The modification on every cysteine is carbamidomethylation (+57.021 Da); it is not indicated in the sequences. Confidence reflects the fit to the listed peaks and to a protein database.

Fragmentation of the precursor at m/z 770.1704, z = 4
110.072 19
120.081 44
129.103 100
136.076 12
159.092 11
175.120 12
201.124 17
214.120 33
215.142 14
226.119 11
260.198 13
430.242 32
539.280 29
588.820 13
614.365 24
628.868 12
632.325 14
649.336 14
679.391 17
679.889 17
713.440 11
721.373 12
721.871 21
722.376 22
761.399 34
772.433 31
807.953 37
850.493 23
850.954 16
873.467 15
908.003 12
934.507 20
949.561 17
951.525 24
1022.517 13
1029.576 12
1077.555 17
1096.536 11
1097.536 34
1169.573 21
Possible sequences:
1. LN(deam)HHLSGLFGVSSLAWTGHLVHVAIPASR (prob. 85%)
2. another sequence or form (prob. 15%)
Mods: deamidation on N2; Chemical formula: C141H217N41O37; Bond coverage: 15 of 28; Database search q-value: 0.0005; Precursor neutral mass: 3076.652 Da
Labelled peaks:
175.120 → y1
430.242 → y4
614.365 → y6
713.440 → y7
850.493 → y8
949.561 → y9
628.868 → y12^2
679.391 → y13^2
772.433 → y14^2
807.953 → y15^2
908.003 → y17^2
951.525 → y18^2
1029.576 → y20^2
873.467 → b8
1077.555 → b10
539.280 → b10^2
588.820 → b11^2
632.325 → b12^2
201.124 → a2
110.072 → immonium H
120.081 → immonium F
159.092 → immonium W
679.889 → y13^2 13C

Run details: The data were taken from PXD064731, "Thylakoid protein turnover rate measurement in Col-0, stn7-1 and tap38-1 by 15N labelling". The sample originates from Arabidopsis thaliana. Sample details: strain: Col-0; genotype: wild type; treatment: 15N metabolic labelling. Digestion of the proteins employed trypsin. MS instrument: Orbitrap Exploris 240 | fragmentation: HCD.